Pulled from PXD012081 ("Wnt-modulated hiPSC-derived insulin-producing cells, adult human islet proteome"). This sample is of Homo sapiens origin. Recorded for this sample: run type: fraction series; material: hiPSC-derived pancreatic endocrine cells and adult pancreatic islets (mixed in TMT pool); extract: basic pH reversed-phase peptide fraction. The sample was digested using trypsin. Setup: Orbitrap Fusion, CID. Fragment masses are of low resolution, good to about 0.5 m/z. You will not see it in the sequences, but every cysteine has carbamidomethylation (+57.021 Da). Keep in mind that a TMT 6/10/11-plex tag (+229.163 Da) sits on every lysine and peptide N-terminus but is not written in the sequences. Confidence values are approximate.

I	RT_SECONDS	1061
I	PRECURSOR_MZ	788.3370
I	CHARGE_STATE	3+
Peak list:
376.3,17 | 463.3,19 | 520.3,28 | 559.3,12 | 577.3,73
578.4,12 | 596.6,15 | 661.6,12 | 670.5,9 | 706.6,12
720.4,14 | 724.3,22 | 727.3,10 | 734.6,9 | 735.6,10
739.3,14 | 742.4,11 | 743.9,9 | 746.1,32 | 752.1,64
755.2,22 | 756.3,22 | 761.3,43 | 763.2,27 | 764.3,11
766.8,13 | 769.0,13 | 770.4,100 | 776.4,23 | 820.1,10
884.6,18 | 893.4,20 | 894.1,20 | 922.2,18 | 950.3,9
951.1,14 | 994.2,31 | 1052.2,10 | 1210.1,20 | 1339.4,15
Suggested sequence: QDCSN(+0.98)GCSAECTGEGGSK (90%)
Mods: deamidation on N5
Chemical formula: C84[13C]8H149N25[15N]2O39S3
Calculated monoisotopic mass: 2361.9877 Da
Intensity explained: 39%
Bond coverage: 9 of 17
Protein match: Isoform 5 of Branched-chain-amino-acid aminotransferase, cytosolic (BCAT1, P54687-5)
Residues: 14-31
Precursor neutral mass: 2361.989 Da
Residues the ladder does not order: Q1-S4, N5-C7, S8-E10, C11-T12
Annotated peaks: 376.3 = y1, 463.3 = y2, 520.3 = y3, 577.3 = y4, 706.6 = y5, 763.2 = y6, 720.4 = b4, 1052.2 = b7, 1339.4 = b10, 670.5 = b10^2+, 894.1 = b14^2+, 951.1 = b16^2+, 994.2 = b17^2+, 559.3 = y4-H2O, 727.3 = y12-H2O^2+, 578.4 = y4 isotope, 764.3 = y6 isotope